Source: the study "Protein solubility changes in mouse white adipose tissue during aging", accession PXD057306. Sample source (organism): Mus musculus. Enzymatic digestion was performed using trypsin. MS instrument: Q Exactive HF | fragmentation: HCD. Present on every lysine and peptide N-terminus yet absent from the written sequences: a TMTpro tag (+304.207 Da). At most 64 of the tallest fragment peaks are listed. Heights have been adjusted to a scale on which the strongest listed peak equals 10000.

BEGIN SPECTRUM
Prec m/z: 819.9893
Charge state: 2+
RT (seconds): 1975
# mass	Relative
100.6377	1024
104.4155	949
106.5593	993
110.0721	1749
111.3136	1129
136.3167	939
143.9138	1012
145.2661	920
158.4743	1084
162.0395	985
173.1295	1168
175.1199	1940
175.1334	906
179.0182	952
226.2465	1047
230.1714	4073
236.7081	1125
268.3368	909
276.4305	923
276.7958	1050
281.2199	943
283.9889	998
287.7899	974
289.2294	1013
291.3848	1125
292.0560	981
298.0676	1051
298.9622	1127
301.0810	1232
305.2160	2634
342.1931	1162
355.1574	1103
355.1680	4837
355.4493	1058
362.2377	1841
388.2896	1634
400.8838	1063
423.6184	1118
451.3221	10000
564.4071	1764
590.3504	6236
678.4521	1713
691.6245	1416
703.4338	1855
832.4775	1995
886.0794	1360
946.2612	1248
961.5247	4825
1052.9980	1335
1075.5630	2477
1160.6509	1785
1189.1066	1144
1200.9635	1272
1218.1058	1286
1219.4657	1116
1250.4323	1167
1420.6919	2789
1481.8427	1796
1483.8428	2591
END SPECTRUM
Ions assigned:
whole tag: 305.2160
b1: 362.2377
y1: 451.3221
y2: 564.4071
b3: 590.3504
y4: 678.4521
b4: 703.4338
b5: 832.4775
b6: 961.5247
b8: 1075.5630
y8-H2O: 1160.6509
Rank 1: GVEIEEGGIK (prob. 0.99)
Modified residues: only the fixed ones
Precursor error: +9.5 ppm
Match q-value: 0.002
Protein: Septin-1 (Septin1, P42209)
Residues: 73-82
Protein's organism: Mus musculus